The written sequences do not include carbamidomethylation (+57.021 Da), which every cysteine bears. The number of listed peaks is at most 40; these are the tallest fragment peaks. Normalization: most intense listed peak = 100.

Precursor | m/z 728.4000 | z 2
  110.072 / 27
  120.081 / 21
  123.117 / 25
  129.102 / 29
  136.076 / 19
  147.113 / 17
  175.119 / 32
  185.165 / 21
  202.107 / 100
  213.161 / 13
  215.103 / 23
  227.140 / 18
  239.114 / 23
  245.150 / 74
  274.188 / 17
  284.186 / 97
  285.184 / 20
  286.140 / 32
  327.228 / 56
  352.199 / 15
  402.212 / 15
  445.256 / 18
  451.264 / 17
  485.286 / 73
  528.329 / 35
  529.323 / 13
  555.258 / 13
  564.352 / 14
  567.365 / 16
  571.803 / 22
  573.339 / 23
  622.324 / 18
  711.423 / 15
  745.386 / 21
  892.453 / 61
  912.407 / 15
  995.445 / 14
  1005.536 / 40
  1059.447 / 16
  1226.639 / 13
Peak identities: {"175.119": "y1", "274.188": "y2", "573.339": "y5", "745.386": "y7", "892.453": "y8", "1005.536": "y9", "571.803": "y10++", "622.324": "y11++", "213.161": "b2", "451.264": "b4", "564.352": "b5", "711.423": "b6", "185.165": "a2", "286.140": "internal DGL", "352.199": "internal THL", "110.072": "H immonium", "120.081": "F immonium"}
Peptide call: LVTHLFGDGLEVR (almost certain, 99%)
Modified residues: none
Formula: C66H106N18O19
Theoretical neutral mass: 1454.7882 Da
Precursor mass error: -1.9 ppm
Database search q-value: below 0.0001
Organism: Mus musculus
Observed mass: 1454.785 Da

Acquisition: organism=Mus musculus. Sample details: strain: C57BL/6; material: jejunum enterocytes. Protein digestion was performed with trypsin. Fragmentation used: HCD.